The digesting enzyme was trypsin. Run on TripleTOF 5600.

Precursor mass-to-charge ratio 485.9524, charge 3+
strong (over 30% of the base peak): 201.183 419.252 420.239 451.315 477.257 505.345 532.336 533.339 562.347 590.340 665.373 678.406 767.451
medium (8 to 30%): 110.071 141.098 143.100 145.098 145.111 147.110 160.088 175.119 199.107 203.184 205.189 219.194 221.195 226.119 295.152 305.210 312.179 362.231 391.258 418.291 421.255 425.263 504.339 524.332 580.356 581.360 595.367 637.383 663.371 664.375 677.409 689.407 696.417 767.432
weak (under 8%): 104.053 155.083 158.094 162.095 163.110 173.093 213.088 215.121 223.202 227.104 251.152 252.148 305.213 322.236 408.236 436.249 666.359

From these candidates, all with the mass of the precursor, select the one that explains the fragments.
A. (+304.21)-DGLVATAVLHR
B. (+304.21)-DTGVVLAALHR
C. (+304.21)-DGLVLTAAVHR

A, that is, (+304.21)-DGLVATAVLHR.

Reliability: confident
Fragment matches: [(110.071, "imm(H)"), (158.094, "y1-NH3"), (175.119, "y1"), (295.152, "y2-NH3"), (305.213, "cleaved tag"), (312.179, "y2"), (408.236, "y3-NH3"), (420.239, "b1"), (421.255, "internal-AVLH"), (425.263, "y3"), (477.257, "b2"), (524.332, "y4"), (562.347, "a3"), (590.340, "b3"), (595.367, "y5"), (678.406, "y6-H2O"), (689.407, "b4"), (696.417, "y6"), (767.451, "y7")]